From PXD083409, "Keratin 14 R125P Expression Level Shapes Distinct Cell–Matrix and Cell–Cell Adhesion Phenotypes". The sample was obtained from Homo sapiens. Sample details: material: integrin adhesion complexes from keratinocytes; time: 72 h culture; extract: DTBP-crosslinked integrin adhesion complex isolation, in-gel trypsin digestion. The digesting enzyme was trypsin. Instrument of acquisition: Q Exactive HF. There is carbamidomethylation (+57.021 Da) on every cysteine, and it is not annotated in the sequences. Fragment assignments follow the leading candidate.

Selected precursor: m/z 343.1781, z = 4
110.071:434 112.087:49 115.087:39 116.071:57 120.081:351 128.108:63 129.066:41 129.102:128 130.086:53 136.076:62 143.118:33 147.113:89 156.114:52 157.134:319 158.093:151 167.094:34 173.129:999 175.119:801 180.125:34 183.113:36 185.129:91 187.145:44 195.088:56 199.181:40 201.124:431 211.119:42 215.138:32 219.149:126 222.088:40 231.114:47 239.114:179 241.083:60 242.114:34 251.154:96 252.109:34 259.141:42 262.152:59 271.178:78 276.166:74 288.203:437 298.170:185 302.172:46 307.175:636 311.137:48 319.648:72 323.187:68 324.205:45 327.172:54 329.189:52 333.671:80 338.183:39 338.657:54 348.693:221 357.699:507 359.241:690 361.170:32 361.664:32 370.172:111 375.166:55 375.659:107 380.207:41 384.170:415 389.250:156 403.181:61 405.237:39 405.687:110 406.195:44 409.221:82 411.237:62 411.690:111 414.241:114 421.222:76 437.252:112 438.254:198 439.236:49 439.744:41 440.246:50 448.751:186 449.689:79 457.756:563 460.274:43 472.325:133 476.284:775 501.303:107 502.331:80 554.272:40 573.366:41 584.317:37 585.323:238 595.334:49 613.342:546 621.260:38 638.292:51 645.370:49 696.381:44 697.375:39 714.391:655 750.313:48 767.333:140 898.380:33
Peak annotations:
| m/z | ion |
|---|---|
| 110.071 | immonium H |
| 112.087 | immonium R-NH3 |
| 158.093 | y1-NH3 |
| 175.119 | y1 |
| 180.125 | y3 2+ |
| 271.178 | y2-NH3 |
| 288.203 | y2 |
| 311.137 | b5-NH3 2+ |
| 319.648 | b5 2+ |
| 357.699 | y6-H2O 2+ |
| 359.241 | y3 |
| 375.166 | b6-H2O 2+ |
| 375.659 | b6-NH3 2+ |
| 380.207 | b3 |
| 384.170 | b6 2+ |
| 449.689 | b7 2+ |
| 472.325 | y4 |
| 621.260 | b5-NH3 |
| 638.292 | b5 |
| 714.391 | y6-H2O |
| 750.313 | b6-NH3 |
| 767.333 | b6 |
| 898.380 | b7 |
Candidates, best first:
1) KNHEEEMLALR (prob. 0.99)
Modified residues: none
Chemical formula: C57H96N18O19S
Precursor mass error: +1.0 ppm
Backbone bonds with an ion: 7 of 10
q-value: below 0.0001
From protein: Keratin, type I cytoskeletal 16 (KRT16, P08779)
Residues: 253-263
Taxon: Homo sapiens
Precursor neutral mass: 1368.683 Da